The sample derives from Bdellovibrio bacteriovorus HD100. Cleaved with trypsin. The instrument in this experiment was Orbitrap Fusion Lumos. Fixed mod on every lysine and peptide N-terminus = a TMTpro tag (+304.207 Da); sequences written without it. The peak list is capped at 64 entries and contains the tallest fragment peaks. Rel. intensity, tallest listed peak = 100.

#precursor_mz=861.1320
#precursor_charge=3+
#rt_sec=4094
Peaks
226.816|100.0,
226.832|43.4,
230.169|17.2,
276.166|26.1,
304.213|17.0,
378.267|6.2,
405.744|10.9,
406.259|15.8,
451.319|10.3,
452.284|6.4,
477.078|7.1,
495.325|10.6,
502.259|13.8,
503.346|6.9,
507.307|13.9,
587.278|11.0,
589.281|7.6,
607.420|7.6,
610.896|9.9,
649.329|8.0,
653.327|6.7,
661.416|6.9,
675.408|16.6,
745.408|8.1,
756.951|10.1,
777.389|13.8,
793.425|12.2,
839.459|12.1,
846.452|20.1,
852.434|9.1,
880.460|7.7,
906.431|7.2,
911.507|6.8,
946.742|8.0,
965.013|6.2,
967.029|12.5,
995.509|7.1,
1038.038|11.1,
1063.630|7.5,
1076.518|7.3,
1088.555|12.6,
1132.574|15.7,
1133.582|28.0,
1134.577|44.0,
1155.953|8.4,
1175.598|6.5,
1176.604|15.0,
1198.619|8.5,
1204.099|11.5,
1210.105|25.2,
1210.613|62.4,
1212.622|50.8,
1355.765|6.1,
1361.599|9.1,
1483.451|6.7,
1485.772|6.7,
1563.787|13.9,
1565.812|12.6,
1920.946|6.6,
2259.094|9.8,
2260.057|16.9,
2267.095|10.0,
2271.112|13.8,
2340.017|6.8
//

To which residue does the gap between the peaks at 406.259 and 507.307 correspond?
Subtraction gives 101.048, which matches the residue mass of threonine (T) (101.048).

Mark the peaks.
y2 = 276.166; y4 = 502.259; y5 = 649.329; y6 = 777.389; y7 = 906.431; y10 = 1361.599; y14(2+) = 1038.038; y15(2+) = 1088.555; b1 = 406.259; b2 = 507.307; b4 = 675.408; b6(2+) = 610.896; b8(2+) = 756.951; b11(2+) = 967.029; a1 = 378.267

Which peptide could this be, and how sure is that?
* TTPALKEYYEQFPETR (confidence 0.99)